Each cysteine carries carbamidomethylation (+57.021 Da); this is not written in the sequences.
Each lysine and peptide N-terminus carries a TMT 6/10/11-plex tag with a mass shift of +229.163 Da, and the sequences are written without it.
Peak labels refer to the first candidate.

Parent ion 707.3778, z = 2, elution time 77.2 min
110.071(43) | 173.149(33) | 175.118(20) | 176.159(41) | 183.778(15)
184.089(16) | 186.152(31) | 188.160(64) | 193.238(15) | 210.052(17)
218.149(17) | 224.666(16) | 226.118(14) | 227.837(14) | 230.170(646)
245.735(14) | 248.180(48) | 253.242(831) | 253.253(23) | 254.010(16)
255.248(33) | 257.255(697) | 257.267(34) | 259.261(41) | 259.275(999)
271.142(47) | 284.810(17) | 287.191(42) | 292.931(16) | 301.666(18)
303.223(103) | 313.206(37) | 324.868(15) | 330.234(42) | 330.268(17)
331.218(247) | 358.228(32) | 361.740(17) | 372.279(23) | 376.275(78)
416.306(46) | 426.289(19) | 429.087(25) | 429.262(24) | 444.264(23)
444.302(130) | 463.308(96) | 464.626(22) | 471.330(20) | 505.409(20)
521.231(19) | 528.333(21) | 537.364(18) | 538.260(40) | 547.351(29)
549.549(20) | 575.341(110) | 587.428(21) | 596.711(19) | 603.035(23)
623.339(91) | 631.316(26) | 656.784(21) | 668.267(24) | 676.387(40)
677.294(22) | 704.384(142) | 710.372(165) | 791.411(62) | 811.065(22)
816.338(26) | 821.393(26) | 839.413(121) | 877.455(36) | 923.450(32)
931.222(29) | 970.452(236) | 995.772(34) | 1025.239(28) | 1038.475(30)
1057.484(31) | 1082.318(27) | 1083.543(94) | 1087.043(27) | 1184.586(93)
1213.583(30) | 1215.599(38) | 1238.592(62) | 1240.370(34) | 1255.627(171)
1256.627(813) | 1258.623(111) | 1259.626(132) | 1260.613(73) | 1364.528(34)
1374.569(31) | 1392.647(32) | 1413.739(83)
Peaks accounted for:
y1	376.275
y2	463.308
y3	623.339
y4	710.372
y5	839.413
y6	970.452
y7	1083.543
b1	331.218
b2	444.302
b3	575.341
b4	704.384
b5	791.411
b7	1038.475
b2-H2O	426.289
a1	303.223
a2	416.306
a3	547.351
a4	676.387
precursor	1413.739
whole tag	230.170
Sequence: TIMESCSK
Estimated confidence: near certain
Mods: only the fixed ones | Mass error: +0.1 ppm | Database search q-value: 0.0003 | Protein match: Formyltetrahydrofolate dehydrogenase (MGAL_10B056809, A0A8B6EE15) | Protein positions: 80-87 | Protein's organism: Mytilus galloprovincialis | Stretches of unproven order: none

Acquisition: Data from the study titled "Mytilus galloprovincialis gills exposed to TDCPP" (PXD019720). Sampled organism(s): Mytilus galloprovincialis. Sample details: run type: fraction series; material: gills; mixed conditions: control, solvent control (acetone) and TDCPP 10 µg/L at 7 and 28 days; extract: high pH reversed-phase peptide fraction; fraction: fraction 5. Proteolysis: trypsin. Spectra from LTQ Orbitrap Elite.